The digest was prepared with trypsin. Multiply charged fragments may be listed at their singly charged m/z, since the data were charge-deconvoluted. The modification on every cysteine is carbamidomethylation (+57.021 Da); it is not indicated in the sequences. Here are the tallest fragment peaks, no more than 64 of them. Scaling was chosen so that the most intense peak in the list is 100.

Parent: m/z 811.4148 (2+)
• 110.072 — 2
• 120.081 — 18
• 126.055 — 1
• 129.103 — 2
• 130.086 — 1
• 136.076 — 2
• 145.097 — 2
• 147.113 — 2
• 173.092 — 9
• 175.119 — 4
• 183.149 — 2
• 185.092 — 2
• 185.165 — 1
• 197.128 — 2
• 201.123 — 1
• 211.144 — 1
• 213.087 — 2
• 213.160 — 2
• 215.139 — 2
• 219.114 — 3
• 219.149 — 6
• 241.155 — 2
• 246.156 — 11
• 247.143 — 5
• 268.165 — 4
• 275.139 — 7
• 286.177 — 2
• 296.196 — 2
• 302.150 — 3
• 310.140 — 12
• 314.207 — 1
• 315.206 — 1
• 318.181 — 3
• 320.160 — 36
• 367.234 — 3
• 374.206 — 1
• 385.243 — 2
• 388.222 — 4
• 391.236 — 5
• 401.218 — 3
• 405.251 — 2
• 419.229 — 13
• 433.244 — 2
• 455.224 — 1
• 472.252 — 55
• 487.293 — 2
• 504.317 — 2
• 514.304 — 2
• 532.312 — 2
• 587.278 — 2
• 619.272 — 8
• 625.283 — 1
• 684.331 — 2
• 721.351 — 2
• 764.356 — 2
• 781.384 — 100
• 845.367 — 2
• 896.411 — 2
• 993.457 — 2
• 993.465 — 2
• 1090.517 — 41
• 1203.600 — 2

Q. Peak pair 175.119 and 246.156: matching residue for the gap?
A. The step is 71.037; alanine (A) has residue mass 71.037 and matches it.

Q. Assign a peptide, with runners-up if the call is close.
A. TAFVLPPDPPDPEAR - confident, 99%

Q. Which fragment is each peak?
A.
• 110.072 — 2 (unknown)
• 120.081 — 18 (imm(F))
• 126.055 — 1 (unknown)
• 129.103 — 2 (unknown)
• 130.086 — 1 (unknown)
• 136.076 — 2 (unknown)
• 145.097 — 2 (a2)
• 147.113 — 2 (unknown)
• 173.092 — 9 (b2)
• 175.119 — 4 (y1)
• 183.149 — 2 (LP-28 internal)
• 185.092 — 2 (PD-28 internal)
• 185.165 — 1 (VL-28 internal)
• 197.128 — 2 (unknown)
• 201.123 — 1 (unknown)
• 211.144 — 1 (LP internal)
• 213.087 — 2 (PD internal)
• 213.160 — 2 (VL internal)
• 215.139 — 2 (unknown)
• 219.114 — 3 (AF internal)
• 219.149 — 6 (FV-28 internal)
• 241.155 — 2 (unknown)
• 246.156 — 11 (y2)
• 247.143 — 5 (FV internal)
• 268.165 — 4 (unknown)
• 275.139 — 7 (unknown)
• 286.177 — 2 (unknown)
• 296.196 — 2 (unknown)
• 302.150 — 3 (b3-18)
• 310.140 — 12 (PPD internal)
• 314.207 — 1 (unknown)
• 315.206 — 1 (unknown)
• 318.181 — 3 (AFV internal)
• 320.160 — 36 (b3)
• 367.234 — 3 (unknown)
• 374.206 — 1 (unknown)
• 385.243 — 2 (unknown)
• 388.222 — 4 (unknown)
• 391.236 — 5 (a4)
• 401.218 — 3 (b4-18)
• 405.251 — 2 (unknown)
• 419.229 — 13 (b4)
• 433.244 — 2 (unknown)
• 455.224 — 1 (y4-17)
• 472.252 — 55 (y4)
• 487.293 — 2 (unknown)
• 504.317 — 2 (a5)
• 514.304 — 2 (b5-18)
• 532.312 — 2 (b5)
• 587.278 — 2 (y5)
• 619.272 — 8 (PPDPPD internal)
• 625.283 — 1 (unknown)
• 684.331 — 2 (y6)
• 721.351 — 2 (unknown)
• 764.356 — 2 (y7-17)
• 781.384 — 100 (y7)
• 845.367 — 2 (unknown)
• 896.411 — 2 (y8)
• 993.457 — 2 (unknown)
• 993.465 — 2 (y9)
• 1090.517 — 41 (y10)
• 1203.600 — 2 (y11)

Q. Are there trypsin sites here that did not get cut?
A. No site was missed.

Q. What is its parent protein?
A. DENN domain-containing protein Crag isoform X1 (LOC118274167, A0A9R0DBY9, Spodoptera frugiperda), residues 667 to 681 (shared; other genes: 2).

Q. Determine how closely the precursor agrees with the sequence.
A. Expected m/z 811.4147; deviation +0.2 ppm.